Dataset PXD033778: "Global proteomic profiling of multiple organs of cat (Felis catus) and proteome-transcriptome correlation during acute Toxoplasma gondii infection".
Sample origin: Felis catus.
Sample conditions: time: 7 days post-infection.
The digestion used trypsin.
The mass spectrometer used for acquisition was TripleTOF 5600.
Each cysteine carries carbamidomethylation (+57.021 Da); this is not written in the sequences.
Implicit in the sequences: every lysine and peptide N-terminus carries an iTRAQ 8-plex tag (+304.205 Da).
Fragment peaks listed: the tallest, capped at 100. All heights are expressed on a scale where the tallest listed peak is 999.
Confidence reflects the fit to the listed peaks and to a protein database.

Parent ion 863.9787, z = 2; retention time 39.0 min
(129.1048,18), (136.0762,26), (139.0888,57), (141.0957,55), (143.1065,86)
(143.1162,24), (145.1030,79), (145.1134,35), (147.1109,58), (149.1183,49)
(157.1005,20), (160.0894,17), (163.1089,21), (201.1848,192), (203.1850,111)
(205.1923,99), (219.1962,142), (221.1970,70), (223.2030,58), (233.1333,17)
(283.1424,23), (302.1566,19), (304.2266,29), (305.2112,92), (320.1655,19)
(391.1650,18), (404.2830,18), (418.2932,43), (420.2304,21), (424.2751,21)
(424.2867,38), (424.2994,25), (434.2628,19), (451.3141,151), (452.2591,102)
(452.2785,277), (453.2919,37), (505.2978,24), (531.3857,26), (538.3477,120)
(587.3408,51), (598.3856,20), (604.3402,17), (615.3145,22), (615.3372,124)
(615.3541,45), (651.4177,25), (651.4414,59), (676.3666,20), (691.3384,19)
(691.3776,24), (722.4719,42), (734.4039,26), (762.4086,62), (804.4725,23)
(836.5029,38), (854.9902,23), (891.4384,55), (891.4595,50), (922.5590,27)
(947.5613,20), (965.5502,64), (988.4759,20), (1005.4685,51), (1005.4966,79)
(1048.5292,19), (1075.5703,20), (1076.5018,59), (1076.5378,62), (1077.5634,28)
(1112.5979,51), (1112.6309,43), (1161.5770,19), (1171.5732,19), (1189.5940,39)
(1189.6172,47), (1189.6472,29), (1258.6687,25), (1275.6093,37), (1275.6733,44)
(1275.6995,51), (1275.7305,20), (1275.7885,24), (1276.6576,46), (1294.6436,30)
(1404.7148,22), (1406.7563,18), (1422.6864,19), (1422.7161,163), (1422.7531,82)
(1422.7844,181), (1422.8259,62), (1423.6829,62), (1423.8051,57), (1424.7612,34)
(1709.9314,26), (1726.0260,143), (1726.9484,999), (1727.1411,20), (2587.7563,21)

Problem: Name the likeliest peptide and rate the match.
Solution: {"FYFENALSK": "firm, 99%"}

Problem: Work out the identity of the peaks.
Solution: y1 at 451.31, y2 at 538.35, y3 at 651.44, y4 at 722.47, y5 at 836.50, y6 at 965.55, y7 at 1112.63, y8 at 1275.70, b1 at 452.28, b2 at 615.34, b3 at 762.41, b4 at 891.46, b5 at 1005.50, b6 at 1076.54, b7 at 1189.62, b8 at 1276.66, y6-H2O at 947.56, y8-NH3 at 1258.67, b5-NH3 at 988.48, a1 at 424.29, a2 at 587.34, a3 at 734.40, precursor-H2O(2+) at 854.99, precursor at 1726.95, immonium Y at 136.08, whole tag at 305.21

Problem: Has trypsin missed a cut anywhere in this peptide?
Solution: Zero.